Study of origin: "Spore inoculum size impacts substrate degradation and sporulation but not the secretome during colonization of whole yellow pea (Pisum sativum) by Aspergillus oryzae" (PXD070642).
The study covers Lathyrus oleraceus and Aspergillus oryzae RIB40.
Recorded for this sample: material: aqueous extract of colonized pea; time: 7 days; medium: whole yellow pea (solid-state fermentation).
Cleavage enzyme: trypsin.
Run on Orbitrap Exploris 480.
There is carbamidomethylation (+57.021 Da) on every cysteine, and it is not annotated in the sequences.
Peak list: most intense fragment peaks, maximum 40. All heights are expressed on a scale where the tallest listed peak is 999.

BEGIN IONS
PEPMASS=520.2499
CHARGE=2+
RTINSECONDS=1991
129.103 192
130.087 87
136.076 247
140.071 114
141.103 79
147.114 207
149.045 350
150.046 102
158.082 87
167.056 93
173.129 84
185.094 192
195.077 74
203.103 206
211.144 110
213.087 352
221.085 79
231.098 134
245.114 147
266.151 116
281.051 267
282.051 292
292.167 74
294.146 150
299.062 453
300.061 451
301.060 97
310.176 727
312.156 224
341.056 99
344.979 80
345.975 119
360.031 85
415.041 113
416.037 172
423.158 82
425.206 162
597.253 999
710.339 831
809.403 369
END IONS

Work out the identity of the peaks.
147.114 is y1+ +K; 310.176 is y2+ +Y; 425.206 is y3+ +D; 597.253 is y5+ +GD; 710.339 is y6+ +L; 809.403 is y7+ +V; 231.098 is b2+ +ET; 129.103 is y1-H2O+; 130.087 is y1-NH3+; 292.167 is y2-H2O+; 213.087 is b2-H2O+; 312.156 is b3-H2O+; 203.103 is a2+; 136.076 is immonium Y

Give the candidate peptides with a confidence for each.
{"ETVLGDDYK": 0.99}

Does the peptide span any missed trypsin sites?
The peptide contains none.